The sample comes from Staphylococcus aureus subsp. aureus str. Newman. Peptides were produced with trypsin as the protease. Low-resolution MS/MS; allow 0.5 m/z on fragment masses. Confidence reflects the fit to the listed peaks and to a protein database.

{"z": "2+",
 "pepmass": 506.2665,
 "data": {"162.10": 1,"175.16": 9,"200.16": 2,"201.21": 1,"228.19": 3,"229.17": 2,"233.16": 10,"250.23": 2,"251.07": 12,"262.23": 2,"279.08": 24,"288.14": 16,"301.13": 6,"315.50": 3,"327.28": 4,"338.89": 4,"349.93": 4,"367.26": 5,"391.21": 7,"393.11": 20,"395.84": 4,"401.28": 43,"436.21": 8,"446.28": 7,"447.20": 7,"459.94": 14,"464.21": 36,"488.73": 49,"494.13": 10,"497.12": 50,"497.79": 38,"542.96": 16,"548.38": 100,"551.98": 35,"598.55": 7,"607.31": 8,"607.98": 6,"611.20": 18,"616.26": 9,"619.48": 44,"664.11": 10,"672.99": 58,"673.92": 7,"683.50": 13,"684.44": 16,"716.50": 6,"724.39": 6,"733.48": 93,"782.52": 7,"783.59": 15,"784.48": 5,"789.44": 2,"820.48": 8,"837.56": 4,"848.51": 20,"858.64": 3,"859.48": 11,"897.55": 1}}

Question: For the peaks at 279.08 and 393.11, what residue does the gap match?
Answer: A difference of 114.03 is observed; it matches asparagine (N), residue mass 114.04.

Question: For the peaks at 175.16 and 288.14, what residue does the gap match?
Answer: Difference 112.98, in line with leucine or isoleucine (L/I) (residue mass 113.08).

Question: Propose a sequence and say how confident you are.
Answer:
* YDNAFLLR - 0.99

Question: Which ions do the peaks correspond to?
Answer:
y1 175.16
y2 288.14
y3 401.28
y4 548.38
y5 619.48
y6 733.48
y6++ 367.26
y7 848.51
b2 279.08
b3 393.11
b4 464.21
b5 611.20
b6 724.39
b7 837.56
y6-NH3 716.50
b4-H2O 446.28
b4-NH3 447.20
b7-NH3 820.48
a2 251.07
a4 436.21
precursor-H2O++ 497.12